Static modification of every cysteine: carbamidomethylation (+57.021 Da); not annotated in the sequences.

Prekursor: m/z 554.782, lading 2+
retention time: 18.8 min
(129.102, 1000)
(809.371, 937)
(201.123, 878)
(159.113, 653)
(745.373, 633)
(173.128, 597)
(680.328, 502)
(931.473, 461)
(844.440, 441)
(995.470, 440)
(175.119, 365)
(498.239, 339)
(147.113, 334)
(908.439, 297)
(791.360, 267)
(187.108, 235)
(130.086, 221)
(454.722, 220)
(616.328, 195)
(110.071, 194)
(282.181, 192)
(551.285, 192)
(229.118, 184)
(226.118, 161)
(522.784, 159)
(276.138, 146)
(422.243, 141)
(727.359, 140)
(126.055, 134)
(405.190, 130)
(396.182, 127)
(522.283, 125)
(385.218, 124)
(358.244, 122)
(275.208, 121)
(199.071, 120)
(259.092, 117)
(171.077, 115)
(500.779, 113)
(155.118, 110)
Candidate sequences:
1. LSVEEEM(ox)KK [confident]
Mods: oxidation on M7; Molecular formula: C46H81N11O18S; Calculated mass: 1107.5482 Da; Taxon: Homo sapiens; Precursor neutral mass: 1107.549 Da; Order not fixed by the main ion series: none
Assigned peaks: y1 at 147.113; y2 at 275.208; y3 at 422.243; y4 at 551.285; y5 at 680.328; y6 at 809.371; y6(2+) at 405.190; y7 at 908.439; y7(2+) at 454.722; y8 at 995.470; y8(2+) at 498.239; b2 at 201.123; y1-H2O at 129.102; y1-NH3 at 130.086; y3-CH4SO at 358.244; y5-CH4SO at 616.328; y6-CH4SO at 745.373; y6-H2O at 791.360; y6-H2O(2+) at 396.182; y7-CH4SO at 844.440; y8-CH4SO at 931.473; b3-H2O at 282.181; a2 at 173.128; parent-CH4SO(2+) at 522.784; int(SV-CO) at 159.113; int(SV) at 187.108; int(VE) at 229.118; int(EE) at 259.092; int(M(ox)K) at 276.138

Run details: The sample is from Homo sapiens. The sample: clinical group: histologically normal; time: adult; material: frontal cortex; extract: basic reversed-phase peptide fractionation; method: basic reversed-phase fractionation, LTQ Orbitrap Elite; fraction: 08. Digest: trypsin. These are HCD spectra.